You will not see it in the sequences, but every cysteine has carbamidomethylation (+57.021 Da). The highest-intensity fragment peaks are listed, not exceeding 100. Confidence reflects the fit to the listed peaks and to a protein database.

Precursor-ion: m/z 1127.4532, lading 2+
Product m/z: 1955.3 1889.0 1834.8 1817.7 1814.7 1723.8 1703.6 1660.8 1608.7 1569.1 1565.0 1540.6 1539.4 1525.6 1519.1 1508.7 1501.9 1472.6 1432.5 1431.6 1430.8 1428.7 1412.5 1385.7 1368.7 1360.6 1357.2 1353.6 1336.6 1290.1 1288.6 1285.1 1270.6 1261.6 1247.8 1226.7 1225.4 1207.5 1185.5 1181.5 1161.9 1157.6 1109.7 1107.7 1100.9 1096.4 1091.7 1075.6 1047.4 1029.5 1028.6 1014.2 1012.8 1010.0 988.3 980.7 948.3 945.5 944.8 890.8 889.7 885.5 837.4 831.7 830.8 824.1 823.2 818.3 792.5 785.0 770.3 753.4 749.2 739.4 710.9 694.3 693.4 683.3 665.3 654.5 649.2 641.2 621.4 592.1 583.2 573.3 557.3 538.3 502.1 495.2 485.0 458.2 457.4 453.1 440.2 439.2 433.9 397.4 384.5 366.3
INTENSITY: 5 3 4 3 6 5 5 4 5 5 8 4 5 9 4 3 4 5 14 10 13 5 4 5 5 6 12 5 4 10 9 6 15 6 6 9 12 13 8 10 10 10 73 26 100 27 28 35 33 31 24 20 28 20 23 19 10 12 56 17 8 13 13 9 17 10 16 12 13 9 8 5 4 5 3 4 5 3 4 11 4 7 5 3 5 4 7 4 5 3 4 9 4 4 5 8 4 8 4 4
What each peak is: 439.2: y3 +YEK | 1028.6: y8 | 1157.6: y9 +E | 1270.6: y10 +L | 1430.8: y11 +C | 1501.9: y12 +A | 1703.6: y14 +SD | 944.8: y16²⁺ +PS | 988.3: y17²⁺ +S | 366.3: b3 +DYS | 823.2: b8 | 1096.4: b10 +CL | 1225.4: b11 +E | 1385.7: b12 +C | 1472.6: b13 +S | 1814.7: b16 +NDL | 1207.5: b11-H2O | 824.1: b8+i
Assignment: DYSPSSDACLECSNDLYEK isolated at M+1 - very high, 99%
Mods: only the fixed ones; Molecular formula: C92H137N23O39S2; Calculated monoisotopic mass: 2251.8885 Da; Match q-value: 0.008; Species: Saccharomyces cerevisiae; Measured neutral mass: 2252.892 Da (M+1 peak)

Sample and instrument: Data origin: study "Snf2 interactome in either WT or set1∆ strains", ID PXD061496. Organism(s): Saccharomyces cerevisiae. Sample details: material: Snf2-GFP affinity purification; extract: GFP nanobody pull-down, in-gel trypsin digest. Peptides were produced with trypsin as the protease. Spectrometer: Orbitrap Fusion. Fragment masses are of low resolution, good to about 0.5 m/z.